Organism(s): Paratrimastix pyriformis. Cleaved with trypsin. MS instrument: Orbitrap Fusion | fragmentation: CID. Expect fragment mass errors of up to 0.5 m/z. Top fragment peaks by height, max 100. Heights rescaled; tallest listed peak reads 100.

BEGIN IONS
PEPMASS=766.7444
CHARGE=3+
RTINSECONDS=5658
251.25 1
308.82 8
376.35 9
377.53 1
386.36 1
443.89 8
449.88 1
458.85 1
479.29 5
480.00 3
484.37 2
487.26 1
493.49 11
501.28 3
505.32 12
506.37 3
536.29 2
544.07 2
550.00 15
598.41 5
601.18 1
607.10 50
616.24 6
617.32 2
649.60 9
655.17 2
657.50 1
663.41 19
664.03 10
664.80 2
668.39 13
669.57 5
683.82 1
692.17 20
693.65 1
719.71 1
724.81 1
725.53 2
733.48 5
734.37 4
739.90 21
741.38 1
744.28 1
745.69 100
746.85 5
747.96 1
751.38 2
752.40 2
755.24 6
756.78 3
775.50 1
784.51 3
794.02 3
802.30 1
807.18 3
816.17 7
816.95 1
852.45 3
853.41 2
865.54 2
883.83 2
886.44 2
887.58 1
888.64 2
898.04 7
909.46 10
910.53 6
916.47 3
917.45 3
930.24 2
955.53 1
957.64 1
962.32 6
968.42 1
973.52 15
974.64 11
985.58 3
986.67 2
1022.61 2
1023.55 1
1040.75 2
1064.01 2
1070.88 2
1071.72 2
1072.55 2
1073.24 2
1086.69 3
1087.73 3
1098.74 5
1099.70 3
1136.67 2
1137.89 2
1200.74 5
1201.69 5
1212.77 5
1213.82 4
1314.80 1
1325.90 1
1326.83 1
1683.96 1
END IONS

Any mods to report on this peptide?
Reportable modification: yes; a TMT 6/10/11-plex tag on the N-terminus, oxidation on M12 and a TMT 6/10/11-plex tag on K16.

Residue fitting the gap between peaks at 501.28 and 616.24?
The peaks are 114.96 apart, matching aspartate (D) with residue mass 115.03.

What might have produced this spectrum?
[+229.1629]-RDDGVNVINIGM[+15.9949]TYEK[+229.1629] [0.99]

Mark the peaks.
  607.10 b9++
  692.17 b11++
  663.41 b10++
  973.52 y6
  550.00 b8++
  668.39 y3
  505.32 y2
  493.49 b7++
  974.64 y6 isotope
  376.35 y1
  308.82 b3++
  443.89 b6++
  816.17 b13++
  616.24 b3
  669.57 y3 isotope
  1200.74 y8
  1212.77 b9
  1098.74 b8
  1213.82 b9 isotope
  506.37 y2 isotope
  916.47 y5
  985.58 b7
  1086.69 y7
  1099.70 b8 isotope
  501.28 b2
  752.40 y4-NH3
  617.32 b3 isotope
  986.67 b7 isotope
  377.53 y1 isotope

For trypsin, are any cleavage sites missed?
1 left uncut: after R1.

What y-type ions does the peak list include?
y1, y2, y3, y5, y6, y7 and y8.

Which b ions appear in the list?
b2, b3, b6, b7, b8, b9, b10, b11 and b13.